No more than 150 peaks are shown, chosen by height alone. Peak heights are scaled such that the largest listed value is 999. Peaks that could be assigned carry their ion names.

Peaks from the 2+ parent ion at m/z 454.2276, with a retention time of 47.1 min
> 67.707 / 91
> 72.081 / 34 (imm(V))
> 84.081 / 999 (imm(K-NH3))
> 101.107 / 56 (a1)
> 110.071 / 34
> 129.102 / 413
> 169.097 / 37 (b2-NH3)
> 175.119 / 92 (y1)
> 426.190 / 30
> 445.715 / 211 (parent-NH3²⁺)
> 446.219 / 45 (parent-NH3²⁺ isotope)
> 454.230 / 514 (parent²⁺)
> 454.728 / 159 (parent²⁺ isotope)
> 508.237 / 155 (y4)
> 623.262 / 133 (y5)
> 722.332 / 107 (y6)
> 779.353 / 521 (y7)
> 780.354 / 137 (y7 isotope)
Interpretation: KGVDMAMR - 99%
Mods: none; Theoretical neutral mass: 906.4415 Da; Precursor error: -1.0 ppm; Matched intensity: 85%; Cleavages seen: 5 of 7; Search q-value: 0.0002; Observed mass: 906.441 Da

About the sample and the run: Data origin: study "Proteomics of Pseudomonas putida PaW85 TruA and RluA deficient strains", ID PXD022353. The material is from Pseudomonas putida KT2440. Experimental condition: strain: PaW85 (KT2440 isogenic); material: whole cells; genotype: rluA deletion; medium: M9 glucose + casamino acids; time: mid-log phase. The sample was digested using trypsin. For these measurements the instrument was LTQ Orbitrap XL.